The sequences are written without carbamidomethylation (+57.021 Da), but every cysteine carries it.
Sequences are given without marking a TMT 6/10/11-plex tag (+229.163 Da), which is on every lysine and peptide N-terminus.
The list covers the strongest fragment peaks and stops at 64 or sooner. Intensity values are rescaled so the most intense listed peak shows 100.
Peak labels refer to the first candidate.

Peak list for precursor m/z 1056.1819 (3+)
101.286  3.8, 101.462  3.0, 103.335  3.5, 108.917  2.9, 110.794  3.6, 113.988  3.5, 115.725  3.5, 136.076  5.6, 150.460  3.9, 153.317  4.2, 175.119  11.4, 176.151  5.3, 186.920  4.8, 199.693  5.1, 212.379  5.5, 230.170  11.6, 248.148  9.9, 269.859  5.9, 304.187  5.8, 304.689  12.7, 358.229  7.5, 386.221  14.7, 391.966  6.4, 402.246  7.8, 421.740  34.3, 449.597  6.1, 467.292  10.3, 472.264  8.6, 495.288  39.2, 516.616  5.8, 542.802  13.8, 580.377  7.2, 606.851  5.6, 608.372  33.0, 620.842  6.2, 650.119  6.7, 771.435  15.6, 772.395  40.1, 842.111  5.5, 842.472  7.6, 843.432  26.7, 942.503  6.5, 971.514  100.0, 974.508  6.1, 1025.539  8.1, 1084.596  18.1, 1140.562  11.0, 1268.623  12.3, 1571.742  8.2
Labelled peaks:
imm. Y	136.076
y1	175.119
tag ion	230.170
b3^2	248.148
b4^2	304.689
b2	358.229
b5^2	386.221
y4	402.246
b6^2	421.740
a3	467.292
b3	495.288
b8^2	542.802
a4	580.377
b4	608.372
b10^2	620.842
b5	771.435
y8	772.395
b6	842.472
y9	843.432
y10	942.503
b7	971.514
y11-CH4SO	1025.539
b8	1084.596
y12-CH4SO	1140.562
y14-CH4SO	1268.623
First choice: GAHIYAEIVGYGATSDGADM[+15.9949]VAPSGEGAVR [probable]
PTMs: oxidation on M20
Chemical formula: C133[13C]4H213N36[15N]O47S
Bonds covered: 13 of 29
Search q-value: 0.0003
Observed mass: 3165.524 Da

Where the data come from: Proteins were proteolysed with trypsin. Which instrument? Orbitrap Fusion Lumos.